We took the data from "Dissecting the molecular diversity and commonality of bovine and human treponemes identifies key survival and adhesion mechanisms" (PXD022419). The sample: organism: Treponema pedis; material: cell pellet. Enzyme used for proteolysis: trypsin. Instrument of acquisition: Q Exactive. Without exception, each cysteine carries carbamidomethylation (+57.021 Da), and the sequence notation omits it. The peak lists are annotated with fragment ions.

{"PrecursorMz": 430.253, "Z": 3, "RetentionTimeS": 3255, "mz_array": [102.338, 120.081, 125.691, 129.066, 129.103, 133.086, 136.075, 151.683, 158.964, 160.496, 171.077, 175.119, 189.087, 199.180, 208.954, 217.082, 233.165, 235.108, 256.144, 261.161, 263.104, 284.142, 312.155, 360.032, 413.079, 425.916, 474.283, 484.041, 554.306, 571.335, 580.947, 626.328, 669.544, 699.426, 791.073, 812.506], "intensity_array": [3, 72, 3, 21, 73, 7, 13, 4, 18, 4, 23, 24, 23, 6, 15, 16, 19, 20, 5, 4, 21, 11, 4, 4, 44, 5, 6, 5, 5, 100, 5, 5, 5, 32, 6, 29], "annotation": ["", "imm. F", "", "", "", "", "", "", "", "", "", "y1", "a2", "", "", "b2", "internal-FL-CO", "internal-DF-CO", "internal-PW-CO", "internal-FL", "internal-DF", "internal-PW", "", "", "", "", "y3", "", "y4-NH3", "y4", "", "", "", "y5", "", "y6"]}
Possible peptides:
* TDFLIKPWLR (prob. 99%)
Theoretical neutral mass: 1287.7339 Da
Protein: ABC transporter permease (TPE_0937, S5ZZ24)
Location: 130-139
Precursor neutral mass: 1287.737 Da